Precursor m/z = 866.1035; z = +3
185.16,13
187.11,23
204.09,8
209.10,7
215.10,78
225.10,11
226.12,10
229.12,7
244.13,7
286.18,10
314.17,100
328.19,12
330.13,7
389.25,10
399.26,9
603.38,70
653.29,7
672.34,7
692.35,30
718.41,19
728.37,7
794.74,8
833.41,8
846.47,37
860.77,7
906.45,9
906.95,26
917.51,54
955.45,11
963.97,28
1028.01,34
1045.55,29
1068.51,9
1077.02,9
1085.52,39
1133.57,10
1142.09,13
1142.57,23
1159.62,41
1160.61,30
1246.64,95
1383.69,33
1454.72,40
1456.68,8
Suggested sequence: VDVIDKDGNSVAHSNQAQDTLTIR
Confidence: very high
Not ruled out: -
Formula: C107H178N34O41; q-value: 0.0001; Source protein: Beta-glucuronidase (DPMN_007002, A0A9D4MWH5); Protein's organism: Dreissena polymorpha; Neutral mass: 2595.289 Da; Order not shown by the fragments: V1-D2, G8-V11, T20-L21, T22-R24
Labelled peaks:
y(3)	389.25
y(5)	603.38
y(6)	718.41
y(7)	846.47
y(8)	917.51
y(9)	1045.55
y(10)	1159.62
y(11)	1246.64
y(12)	1383.69
y(12)^2	692.35
y(13)	1454.72
y(17)^2	906.45
y(18)^2	963.97
y(19)^2	1028.01
y(20)^2	1085.52
y(21)^2	1142.09
y(22)^3	794.74
b(2)	215.10
b(3)	314.17
b(11)	1142.57
y(18)-NH3^2	955.45
y(20)-NH3^2	1077.02
y(21)-NH3^2	1133.57
a(2)	187.11
a(3)	286.18
int(AH)	209.10
int(HS)	225.10
int(ID)	229.12
int(DK)	244.13
int(DVI)	328.19

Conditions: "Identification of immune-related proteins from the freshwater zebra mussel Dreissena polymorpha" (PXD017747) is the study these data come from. In terms of species, the sample is from Dreissena polymorpha. Protein digestion was performed with trypsin. The mass spectrometer used for acquisition was Q Exactive HF.